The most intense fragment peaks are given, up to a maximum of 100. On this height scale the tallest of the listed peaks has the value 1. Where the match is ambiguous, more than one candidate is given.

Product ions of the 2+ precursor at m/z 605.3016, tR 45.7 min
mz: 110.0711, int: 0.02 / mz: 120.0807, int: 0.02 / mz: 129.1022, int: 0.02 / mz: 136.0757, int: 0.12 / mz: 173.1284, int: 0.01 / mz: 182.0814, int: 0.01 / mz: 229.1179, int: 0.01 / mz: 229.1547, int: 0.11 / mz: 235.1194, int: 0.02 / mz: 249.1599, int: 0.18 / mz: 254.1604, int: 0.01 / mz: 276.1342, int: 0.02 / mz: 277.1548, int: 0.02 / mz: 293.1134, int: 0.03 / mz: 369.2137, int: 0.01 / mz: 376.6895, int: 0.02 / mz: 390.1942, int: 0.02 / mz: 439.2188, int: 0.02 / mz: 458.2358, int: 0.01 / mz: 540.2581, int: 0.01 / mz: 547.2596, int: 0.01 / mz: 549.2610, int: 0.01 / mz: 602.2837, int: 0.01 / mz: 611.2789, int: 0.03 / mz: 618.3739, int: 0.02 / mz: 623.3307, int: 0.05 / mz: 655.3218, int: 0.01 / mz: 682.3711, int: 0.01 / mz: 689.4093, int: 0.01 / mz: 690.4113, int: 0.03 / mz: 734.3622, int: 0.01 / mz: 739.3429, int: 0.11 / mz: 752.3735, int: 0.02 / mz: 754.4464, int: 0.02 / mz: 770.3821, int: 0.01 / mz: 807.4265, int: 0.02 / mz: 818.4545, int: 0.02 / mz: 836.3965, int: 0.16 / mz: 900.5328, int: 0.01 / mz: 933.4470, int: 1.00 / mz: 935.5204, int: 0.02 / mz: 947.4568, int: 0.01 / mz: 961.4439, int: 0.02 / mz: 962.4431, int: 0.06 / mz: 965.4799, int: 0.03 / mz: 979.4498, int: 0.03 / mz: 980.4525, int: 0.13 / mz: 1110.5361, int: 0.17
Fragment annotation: {"imm H": 110.0711, "imm Y": 136.0757, "y1": 182.0814, "internal PH": 235.1194, "a2": 249.1599, "b2": 277.1548, "y2-H2O": 293.1134, "y3": 439.2188, "y4": 602.2837, "internal PPHYK": 623.3307, "internal PHYKE": 655.3218, "y5": 739.3429, "internal PPHYKE": 752.3735, "y6": 836.3965, "y7": 933.4470}
Best hit: YLPPHYKEY, probability 0.99
Mods: none
Formula: C60H80N12O15
Mass error: +1.7 ppm
Bond coverage: 6 of 8
Source protein: Protein FAM83H (FAM83H, Q6ZRV2)
Position in protein: 19-27
Taxon: Homo sapiens
Precursor neutral mass: 1208.589 Da
Order taken from the database: Y1-L2, K7-E8

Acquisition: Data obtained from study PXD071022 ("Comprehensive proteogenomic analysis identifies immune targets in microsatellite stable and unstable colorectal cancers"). Sample source (organism): Homo sapiens. The sample: material: primary tumor tissue (colon); clinical group: colorectal adenocarcinoma; extract: HLA class I peptides (W6/32 immunoprecipitation). Was there a digestion step? No, the peptides were measured without protease treatment. Acquisition was done on Orbitrap Ascend.